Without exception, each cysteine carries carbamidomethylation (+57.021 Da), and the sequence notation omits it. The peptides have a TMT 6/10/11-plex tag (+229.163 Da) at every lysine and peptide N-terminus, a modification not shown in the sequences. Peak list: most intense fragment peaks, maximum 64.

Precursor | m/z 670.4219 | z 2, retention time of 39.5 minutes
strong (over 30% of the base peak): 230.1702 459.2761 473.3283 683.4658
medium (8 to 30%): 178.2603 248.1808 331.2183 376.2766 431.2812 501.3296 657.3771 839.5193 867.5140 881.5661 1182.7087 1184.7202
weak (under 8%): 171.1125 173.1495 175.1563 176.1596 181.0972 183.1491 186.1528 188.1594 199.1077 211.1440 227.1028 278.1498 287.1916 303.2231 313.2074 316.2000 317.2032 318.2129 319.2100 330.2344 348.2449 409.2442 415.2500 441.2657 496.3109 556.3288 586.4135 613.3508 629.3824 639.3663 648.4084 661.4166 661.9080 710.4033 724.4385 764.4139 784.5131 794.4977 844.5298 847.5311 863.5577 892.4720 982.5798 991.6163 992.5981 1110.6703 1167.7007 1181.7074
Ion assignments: 376.2766 -> y1, 473.3283 -> y2, 586.4135 -> y3, 683.4658 -> y4, 784.5131 -> y5, 881.5661 -> y6, 331.2183 -> b1, 459.2761 -> b2, 556.3288 -> b3, 657.3771 -> b4, 867.5140 -> b6, 863.5577 -> y6-18, 991.6163 -> y7-18, 992.5981 -> y7-17, 496.3109 -> y7-18^2, 441.2657 -> b2-18, 639.3663 -> b4-18, 303.2231 -> a1, 431.2812 -> a2, 629.3824 -> a4, 839.5193 -> a6, 661.4166 -> p-18^2, 661.9080 -> p-17^2, 171.1125 -> int(PT-28), 181.0972 -> int(PT-18), 183.1491 -> int(PL-28), 199.1077 -> int(PT), 211.1440 -> int(PL), 409.2442 -> int(PTPL), 230.1702 -> whole tag
Leading candidate: TQPTPLPK
Match probability: 99%
Alternative assignments: n/a
Modified residues: only the fixed ones; Share of listed intensity explained: 73%; Cleavages seen: 7 of 7; Precursor neutral mass: 1338.829 Da; Order not fixed by the main ion series: none

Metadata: Origin (species): Cricetulus griseus. The sample: tmt channels: CHO-K1-IgG cells, CHL-YN-IgG cells, lung tissue (triplicates); fraction: 12. Cleaved with trypsin. How were the spectra acquired? On Orbitrap Fusion Lumos, using HCD.